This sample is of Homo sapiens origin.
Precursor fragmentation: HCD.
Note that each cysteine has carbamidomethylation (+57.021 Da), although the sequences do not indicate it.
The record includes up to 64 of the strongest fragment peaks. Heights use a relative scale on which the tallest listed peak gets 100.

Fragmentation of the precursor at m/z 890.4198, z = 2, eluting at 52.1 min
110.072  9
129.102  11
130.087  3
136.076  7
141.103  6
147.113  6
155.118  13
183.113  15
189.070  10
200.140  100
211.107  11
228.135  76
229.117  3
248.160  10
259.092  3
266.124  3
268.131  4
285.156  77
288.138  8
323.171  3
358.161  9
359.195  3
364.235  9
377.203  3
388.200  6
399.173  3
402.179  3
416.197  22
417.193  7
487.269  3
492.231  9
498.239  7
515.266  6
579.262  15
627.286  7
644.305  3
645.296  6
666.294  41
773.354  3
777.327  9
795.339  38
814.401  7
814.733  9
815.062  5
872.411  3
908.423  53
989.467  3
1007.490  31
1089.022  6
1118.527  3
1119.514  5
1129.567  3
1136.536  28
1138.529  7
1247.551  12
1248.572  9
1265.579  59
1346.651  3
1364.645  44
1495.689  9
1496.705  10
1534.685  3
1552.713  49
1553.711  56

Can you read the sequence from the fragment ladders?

Converting the precursor at m/z 890.4198 (2+) to neutral mass gives 1778.825 Da.

y ions, from the C-terminus, starting at water plus a proton (19.018):
y1 147.113: +128.095 = K
y2 248.160: +101.047 = T
y3 377.203: +129.043 = E
y4 492.231: +115.028 = D
y5 579.262: +87.031 = S
y6 666.294: +87.032 = S
y7 795.339: +129.045 = possibly E
y8 908.423: +113.084 = L/I
y9 1007.490: +99.067 = V
y10 1136.536: +129.046 = E
y11 1265.579: +129.043 = E
y12 1364.645: +99.066 = V
y13 1495.689: +131.044 = M
y14 1552.713: +57.024 = G
How far from the last y ion to MH+? 227.12 = a gap consistent with A + R, or L/I + N, or Q + V

b series, read from the N-terminus, starting from a proton (1.007):
b2 228.135: +227.128 = a gap consistent with A + R, or L/I + N, or Q + V
b3 285.156: +57.021 = G
b4 416.197: +131.041 = M
b5 515.266: +99.069 = V
b6 644.305: +129.039 = E
b7 773.354: +129.049 = E
b8 872.411: +99.057 = V

The steps fix <gap 227.128>GMVEEVL<gap 129.045>SSDETK, where a mass stands for residues that they leave open. L = Leu or Ile.

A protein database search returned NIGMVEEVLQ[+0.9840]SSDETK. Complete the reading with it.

NI accounts for the 227.128 gap (calc. 227.127).
Q[+0.9840] accounts for the 129.045 gap (calc. 129.043).
Total: 1778.824 Da calculated, 1778.825 Da from the precursor.

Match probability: 99%
Fragment assignments:
200.14 → a2
285.16 → b3
228.14 → b2
1265.58 → y11
1553.71 → y14 isotope
908.42 → y8
1552.71 → y14
1364.65 → y12
666.29 → y6
795.34 → y7
1007.49 → y9
1136.54 → y10
416.20 → b4
579.26 → y5
211.11 → b2-NH3
129.10 → y1-H2O
248.16 → y2
189.07 → GM internal
358.16 → VEE internal
777.33 → y7-H2O
492.23 → y4
1495.69 → y13
288.14 → GMV internal
627.29 → b6-NH3
498.24 → b5-NH3
515.27 → b5
388.20 → a4
147.11 → y1
1119.51 → y10-NH3
268.13 → b3-NH3
399.17 → b4-NH3
1534.69 → y14-H2O
773.35 → b7
872.41 → b8
644.31 → b6
259.09 → EE internal
359.20 → y3-H2O
377.20 → y3
487.27 → a5
1118.53 → y10-H2O
229.12 → VE internal
130.09 → y1-NH3